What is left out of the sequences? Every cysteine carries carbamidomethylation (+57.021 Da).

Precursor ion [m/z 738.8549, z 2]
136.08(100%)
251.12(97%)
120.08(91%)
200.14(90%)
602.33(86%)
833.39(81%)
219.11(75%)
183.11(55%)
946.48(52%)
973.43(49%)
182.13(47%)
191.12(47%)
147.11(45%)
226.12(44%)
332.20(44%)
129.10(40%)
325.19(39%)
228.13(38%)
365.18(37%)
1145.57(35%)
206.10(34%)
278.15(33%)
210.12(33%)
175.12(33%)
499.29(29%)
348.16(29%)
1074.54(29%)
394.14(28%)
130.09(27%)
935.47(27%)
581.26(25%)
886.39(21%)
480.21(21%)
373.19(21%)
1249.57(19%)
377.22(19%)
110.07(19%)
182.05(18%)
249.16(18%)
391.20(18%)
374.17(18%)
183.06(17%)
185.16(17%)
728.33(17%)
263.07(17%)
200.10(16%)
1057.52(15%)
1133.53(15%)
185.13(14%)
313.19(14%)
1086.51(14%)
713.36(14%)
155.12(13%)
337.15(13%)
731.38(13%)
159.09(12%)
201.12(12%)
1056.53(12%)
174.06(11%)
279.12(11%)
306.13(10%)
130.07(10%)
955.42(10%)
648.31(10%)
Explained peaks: {"y1 +K": 147.11, "y2 +W[+31.9898]": 365.18, "y3 +D": 480.21, "y4 +T": 581.26, "y5 +F": 728.33, "y7 +GT": 886.39, "y8 +S": 973.43, "y9 +I": 1086.51, "y10 +Y": 1249.57, "b2 +QV": 228.13, "b3 +Y": 391.20, "y1-H2O": 129.10, "y1-NH3": 130.09, "y2-NH3": 348.16, "y8-H2O": 955.42, "b2-H2O": 210.12, "b3-H2O": 373.19, "b3-NH3": 374.17, "b7-H2O": 731.38, "a2": 200.14, "imm F": 120.08, "imm Y": 136.08, "imm W": 159.09}
Match: QVYISGTFTDW[+31.9898]K [90%]
Mods: dioxidation on W11; Monoisotopic mass: 1475.6933 Da; Share of listed intensity explained: 39%; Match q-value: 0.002; Protein's organism: Spodoptera frugiperda; Residues whose order the peaks leave open: Q1-V2, G6-T7

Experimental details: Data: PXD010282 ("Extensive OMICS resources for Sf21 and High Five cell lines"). Organisms in this study: Spodoptera frugiperda and Trichoplusia ni. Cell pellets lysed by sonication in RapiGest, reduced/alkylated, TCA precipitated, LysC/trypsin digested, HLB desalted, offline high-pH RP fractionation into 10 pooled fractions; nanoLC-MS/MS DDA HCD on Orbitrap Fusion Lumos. Protein digestion was performed with trypsin. Where isotope peaks gave a fragment's charge, it was converted to its singly charged m/z.